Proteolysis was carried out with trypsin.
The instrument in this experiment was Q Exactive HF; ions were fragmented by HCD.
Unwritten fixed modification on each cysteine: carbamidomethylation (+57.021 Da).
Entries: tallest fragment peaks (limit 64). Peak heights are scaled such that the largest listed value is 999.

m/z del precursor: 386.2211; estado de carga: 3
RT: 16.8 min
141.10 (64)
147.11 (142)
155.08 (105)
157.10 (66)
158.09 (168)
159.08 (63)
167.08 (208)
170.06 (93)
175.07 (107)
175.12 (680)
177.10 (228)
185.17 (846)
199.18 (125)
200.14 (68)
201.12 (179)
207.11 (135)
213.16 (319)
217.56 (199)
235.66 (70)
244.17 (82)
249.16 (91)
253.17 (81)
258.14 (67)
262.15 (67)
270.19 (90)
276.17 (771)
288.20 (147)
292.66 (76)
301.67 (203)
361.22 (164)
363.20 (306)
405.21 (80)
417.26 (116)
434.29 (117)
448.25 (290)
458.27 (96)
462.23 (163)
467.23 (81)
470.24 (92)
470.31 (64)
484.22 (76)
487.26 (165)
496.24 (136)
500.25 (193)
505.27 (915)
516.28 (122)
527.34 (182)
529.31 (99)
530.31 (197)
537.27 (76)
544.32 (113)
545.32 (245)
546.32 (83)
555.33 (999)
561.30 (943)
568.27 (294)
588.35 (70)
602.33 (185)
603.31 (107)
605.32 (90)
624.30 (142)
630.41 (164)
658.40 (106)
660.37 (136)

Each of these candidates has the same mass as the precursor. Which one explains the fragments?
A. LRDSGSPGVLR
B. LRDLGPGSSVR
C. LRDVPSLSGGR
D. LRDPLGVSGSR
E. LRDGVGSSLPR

Answer: B, LRDLGPGSSVR. A count of matched b and y ions gives 3 for A, 8 for B, 2 for C, 5 for D and 2 for E.

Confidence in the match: 0.98
Identified fragments: b5 (555.33), y5 (505.27), y1 (175.12), y4 (448.25), y6²⁺ (301.67), y6 (602.33), y1-NH3 (158.09), y5-H2O (487.26), y3 (361.22), b2 (270.19), b2-NH3 (253.17), y6-H2O²⁺ (292.66)